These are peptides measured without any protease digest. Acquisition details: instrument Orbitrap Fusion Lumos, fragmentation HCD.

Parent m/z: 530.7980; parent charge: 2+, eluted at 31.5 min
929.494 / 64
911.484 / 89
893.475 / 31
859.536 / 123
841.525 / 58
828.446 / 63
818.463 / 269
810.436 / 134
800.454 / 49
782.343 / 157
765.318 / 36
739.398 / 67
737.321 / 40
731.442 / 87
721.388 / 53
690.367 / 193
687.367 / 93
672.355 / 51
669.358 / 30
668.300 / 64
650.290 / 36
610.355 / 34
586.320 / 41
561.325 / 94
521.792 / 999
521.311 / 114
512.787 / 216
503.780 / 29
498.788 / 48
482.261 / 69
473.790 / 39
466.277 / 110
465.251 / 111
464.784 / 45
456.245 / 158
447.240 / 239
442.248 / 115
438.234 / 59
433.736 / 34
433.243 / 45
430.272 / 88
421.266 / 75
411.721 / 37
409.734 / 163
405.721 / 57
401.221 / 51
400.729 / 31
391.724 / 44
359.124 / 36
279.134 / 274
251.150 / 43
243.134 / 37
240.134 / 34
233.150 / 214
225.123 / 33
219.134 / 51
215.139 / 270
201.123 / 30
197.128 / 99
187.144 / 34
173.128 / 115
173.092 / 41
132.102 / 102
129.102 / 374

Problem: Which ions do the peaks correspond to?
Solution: 132.102 y1+, 233.150 y2+, 561.325 y5+, 690.367 y6+, 818.463 y7+, 409.734 y7++, 466.277 y8++, 243.134 b2+, 828.446 b7+, 929.494 b8+, 465.251 b8++, 672.355 y6-H2O+, 800.454 y7-H2O+, 400.729 y7-H2O++, 401.221 y7-NH3++, 225.123 b2-H2O+, 482.261 b4-H2O+, 610.355 b5-H2O+, 739.398 b6-H2O+, 810.436 b7-H2O+, 405.721 b7-H2O++, 911.484 b8-H2O+, 456.245 b8-H2O++, 215.139 a2+, 521.792 precursor-H2O++, 173.092 internal-AT

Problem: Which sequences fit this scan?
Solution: ELKEKEATL
Reliability: confident

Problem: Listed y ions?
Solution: y1, y2, y5, y6, y7 and y8.

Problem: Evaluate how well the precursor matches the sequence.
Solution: Expected m/z 530.7979; deviation +0.2 ppm.